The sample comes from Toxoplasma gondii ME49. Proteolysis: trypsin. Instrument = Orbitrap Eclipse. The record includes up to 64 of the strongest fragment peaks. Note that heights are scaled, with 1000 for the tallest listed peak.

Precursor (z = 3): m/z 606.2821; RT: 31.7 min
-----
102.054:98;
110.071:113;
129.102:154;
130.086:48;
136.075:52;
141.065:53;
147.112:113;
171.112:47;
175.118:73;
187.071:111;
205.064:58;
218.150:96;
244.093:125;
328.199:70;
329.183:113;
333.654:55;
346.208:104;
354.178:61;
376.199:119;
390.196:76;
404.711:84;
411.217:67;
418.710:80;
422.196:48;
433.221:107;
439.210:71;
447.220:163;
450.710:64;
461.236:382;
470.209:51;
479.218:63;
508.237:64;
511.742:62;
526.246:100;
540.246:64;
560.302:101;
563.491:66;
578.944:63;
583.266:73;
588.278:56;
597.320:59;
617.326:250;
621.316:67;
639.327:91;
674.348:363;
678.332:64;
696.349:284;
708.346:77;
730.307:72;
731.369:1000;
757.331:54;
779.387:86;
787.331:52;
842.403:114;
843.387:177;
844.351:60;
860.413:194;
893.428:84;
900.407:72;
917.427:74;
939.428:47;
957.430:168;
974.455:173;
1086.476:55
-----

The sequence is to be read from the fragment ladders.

Precursor m/z 606.2821, charge 3+, neutral mass 1815.824 Da.

y series, C-terminal residue first, counted from water plus a proton (19.018):
y1 147.112: +128.094 = K
y2 218.150: +71.038 = A
y3 346.208: +128.058 = Q
y4 461.236: +115.028 = D
y5 560.302: +99.066 = V
y6 617.326: +57.024 = G
y7 674.348: +57.022 = G
y8 731.369: +57.021 = G
y9 860.413: +129.044 = E
y10 917.427: +57.014 = G
y11 974.455: +57.028 = G
Gap from the last y ion to MH+: 842.38 = an unread stretch

Start at 1.007 (a proton) and follow the b series from the N-terminus:
b2 171.112: +170.105 = maybe A + V, or G + L/I; order not shown
b4 439.210: +268.098 = maybe H + M; order not shown
b5 526.246: +87.036 = S
b6 639.327: +113.081 = L/I
b7 696.349: +57.022 = G
b8 843.387: +147.038 = M(+15.99)
b9 900.407: +57.020 = G
b10 957.430: +57.023 = G
b11 1086.476: +129.046 = E

That gives <gap 170.105><gap 268.098>SLGM(+15.99)GGEGGGVDQAK; these steps do not settle the rest. Mass does not tell L from I, so L stands for either.

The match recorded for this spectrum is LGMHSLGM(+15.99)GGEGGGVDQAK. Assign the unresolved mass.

LG weighs 170.106, for the gap of 170.105.
MH weighs 268.099, for the gap of 268.098.
The whole peptide comes to 1815.824 Da, against 1815.824 measured.

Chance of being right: 0.99
Assignments:
731.37,y8
461.24,y4
674.35,y7
696.35,b7
617.33,y6
860.41,y9
843.39,b8
974.46,y11
957.43,b10
129.10,y1-18
244.09,int DQ
842.40,y9-18
110.07,H immonium
329.18,y3-17
147.11,y1
187.07,int GE
346.21,y3
560.30,y5
526.25,b5
102.05,E immonium
218.15,y2
639.33,b6
779.39,b8-64
893.43,b10-64
917.43,y10
900.41,b9
439.21,b4
328.20,y3-18
411.22,a4
621.32,b6-18
450.71,b9(2+)
508.24,b5-18
479.22,b10(2+)
205.06,int GM(+15.99)
1086.48,b11
470.21,b10-18(2+)
130.09,y1-17
422.20,b8(2+)
171.11,b2
939.43,b10-18